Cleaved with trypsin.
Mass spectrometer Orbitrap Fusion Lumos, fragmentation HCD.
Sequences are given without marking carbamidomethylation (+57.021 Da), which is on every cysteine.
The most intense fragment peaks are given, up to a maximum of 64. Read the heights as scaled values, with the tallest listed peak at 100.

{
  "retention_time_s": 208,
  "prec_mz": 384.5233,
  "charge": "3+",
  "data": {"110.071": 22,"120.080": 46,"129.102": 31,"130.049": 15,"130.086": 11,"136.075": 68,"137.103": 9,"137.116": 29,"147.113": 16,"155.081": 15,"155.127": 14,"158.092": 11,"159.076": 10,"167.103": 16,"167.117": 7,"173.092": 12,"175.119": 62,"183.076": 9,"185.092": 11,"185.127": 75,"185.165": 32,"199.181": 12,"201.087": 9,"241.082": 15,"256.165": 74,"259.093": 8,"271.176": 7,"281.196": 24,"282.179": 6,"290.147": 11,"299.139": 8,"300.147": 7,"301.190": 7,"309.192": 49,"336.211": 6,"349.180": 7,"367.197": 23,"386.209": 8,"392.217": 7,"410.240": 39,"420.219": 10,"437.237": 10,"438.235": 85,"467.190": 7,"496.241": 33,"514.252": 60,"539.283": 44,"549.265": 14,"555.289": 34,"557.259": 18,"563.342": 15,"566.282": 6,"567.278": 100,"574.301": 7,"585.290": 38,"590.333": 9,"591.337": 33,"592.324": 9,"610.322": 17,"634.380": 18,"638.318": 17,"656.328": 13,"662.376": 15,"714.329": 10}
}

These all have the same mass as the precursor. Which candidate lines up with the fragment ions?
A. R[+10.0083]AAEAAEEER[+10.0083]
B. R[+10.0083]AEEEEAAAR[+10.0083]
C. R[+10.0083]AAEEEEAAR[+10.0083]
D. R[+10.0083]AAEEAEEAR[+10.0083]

Choose D, R[+10.0083]AAEEAEEAR[+10.0083]. Series b and y, matched ions: 4 for A, 5 for B, 7 for C and 9 for D.

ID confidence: 99%
Interpreted peaks: 167.12 [y1-H2O] | 173.09 [internal AE-CO] | 183.08 [internal AE-H2O] | 185.13 [y1] | 201.09 [internal AE] | 241.08 [internal EE-H2O] | 256.17 [y2] | 259.09 [internal EE] | 281.20 [a3] | 309.19 [b3] | 367.20 [y3-H2O] | 410.24 [a4] | 438.24 [b4] | 496.24 [y4-H2O] | 514.25 [y4] | 539.28 [a5] | 549.27 [b5-H2O] | 567.28 [b5] | 585.29 [y5] | 610.32 [a6] | 638.32 [b6] | 714.33 [y6]